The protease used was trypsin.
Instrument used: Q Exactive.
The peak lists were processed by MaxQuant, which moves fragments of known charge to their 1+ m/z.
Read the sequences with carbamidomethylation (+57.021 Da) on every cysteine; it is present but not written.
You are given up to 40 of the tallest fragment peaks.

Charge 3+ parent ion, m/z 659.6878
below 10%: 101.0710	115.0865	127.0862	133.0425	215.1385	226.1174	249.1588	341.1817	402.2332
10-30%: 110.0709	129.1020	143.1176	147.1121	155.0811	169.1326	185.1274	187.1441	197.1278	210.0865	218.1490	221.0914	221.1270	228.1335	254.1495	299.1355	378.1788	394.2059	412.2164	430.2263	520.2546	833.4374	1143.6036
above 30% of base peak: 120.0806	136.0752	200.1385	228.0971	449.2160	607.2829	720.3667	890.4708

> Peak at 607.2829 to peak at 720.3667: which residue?
A gap of 113.0838 fits leucine or isoleucine (L/I), residue mass 113.0841.

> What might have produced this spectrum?
GSTLAIYGAGPVGLLSAACAK
Assignment confidence: confident

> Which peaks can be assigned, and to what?
607.28: y(6), 720.37: y(7), 890.47: y(9), 136.08: imm(Y), 449.22: y(4), 228.10: b(3)-H2O, 200.14: y(2)-H2O, 520.25: y(5), 378.18: y(3), 169.13: int PV-CO, 129.10: y(1)-H2O, 430.23: b(5), 147.11: y(1), 221.09: int YG, 197.13: int PV, 155.08: int GP, 254.15: int GPV, 218.15: y(2), 412.22: b(5)-H2O, 185.13: int LA, 1143.60: y(12), 187.14: int TL-CO, 402.23: a(5), 133.04: imm(C(cam)), 341.18: b(4)-H2O, 226.12: int AGP, 215.14: int TL, 127.09: int GP-CO

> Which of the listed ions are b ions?
b5.

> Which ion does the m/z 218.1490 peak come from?
Ion y(2) is the peak at m/z 218.1490: the last 2 residues (AK), charge 1+.

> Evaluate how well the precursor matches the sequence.
The theoretical value, m/z 659.6873, yields a relative error of +0.7 ppm.